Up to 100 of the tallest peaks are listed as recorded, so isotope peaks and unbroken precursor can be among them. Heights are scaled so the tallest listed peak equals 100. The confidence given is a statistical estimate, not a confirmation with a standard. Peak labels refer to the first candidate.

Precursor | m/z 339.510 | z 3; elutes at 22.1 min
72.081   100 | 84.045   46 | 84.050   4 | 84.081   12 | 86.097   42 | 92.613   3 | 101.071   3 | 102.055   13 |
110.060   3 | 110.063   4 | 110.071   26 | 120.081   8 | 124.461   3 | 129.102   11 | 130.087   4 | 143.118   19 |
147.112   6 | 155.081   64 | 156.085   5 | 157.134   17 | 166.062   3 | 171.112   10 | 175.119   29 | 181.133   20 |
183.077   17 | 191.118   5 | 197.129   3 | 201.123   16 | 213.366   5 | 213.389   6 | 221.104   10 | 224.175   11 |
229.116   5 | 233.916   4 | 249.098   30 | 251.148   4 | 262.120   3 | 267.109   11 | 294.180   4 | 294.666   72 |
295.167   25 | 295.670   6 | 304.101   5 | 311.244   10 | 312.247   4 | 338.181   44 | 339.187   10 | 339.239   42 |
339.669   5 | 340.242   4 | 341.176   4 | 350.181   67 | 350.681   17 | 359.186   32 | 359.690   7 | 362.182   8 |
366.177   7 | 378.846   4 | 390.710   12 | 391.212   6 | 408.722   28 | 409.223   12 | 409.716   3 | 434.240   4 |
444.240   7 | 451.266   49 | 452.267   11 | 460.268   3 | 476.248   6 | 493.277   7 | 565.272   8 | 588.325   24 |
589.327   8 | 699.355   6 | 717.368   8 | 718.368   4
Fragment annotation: y1 = 175.119; y3 = 451.266; y4 = 588.325; y4++ = 294.666; y5 = 717.368; y5++ = 359.186; y6++ = 408.722; y7++ = 444.240; y3-NH3 = 434.240; y5-H2O = 699.355; y5-H2O++ = 350.181; b2-H2O = 183.077; a1 = 102.055; internal AV-CO = 143.118; internal AV = 171.112; internal VE-CO = 201.123; internal VE = 229.116; internal EH-H2O = 249.098; internal HI = 251.148; internal EH = 267.109; internal VEH = 366.177; imm. V = 72.081; imm. E-H2O = 84.045; imm. L/I = 86.097; imm. H = 110.071; y4++ isotope = 295.167; y4++ 2nd isotope = 295.670; y5-H2O++ isotope = 350.681; y5++ isotope = 359.690; y6++ isotope = 409.223; y3 isotope = 452.267; y4 isotope = 589.327; y5 isotope = 718.368
ID: EAVEHIYR
Estimated probability: 99%
Molecular formula: C45H69N13O14
Theoretical neutral mass: 1015.5087 Da
Backbone bonds with an ion: 6 of 7
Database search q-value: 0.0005
Precursor neutral mass: 1015.508 Da
Residues the ladder does not order: I6-Y7

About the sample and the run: Species: Maribacter sp. MAR_2009_72. Experimental condition: strain: MAR_2009_72 (DSM 29384); material: cells; medium: HaHa_100V with 0.3 g/L casamino acids; treatment: galactose; dose: 2 g/L; time: harvest at OD600 0.25. Peptides were generated by digestion with trypsin. MS instrument: Q Exactive HF | fragmentation: HCD.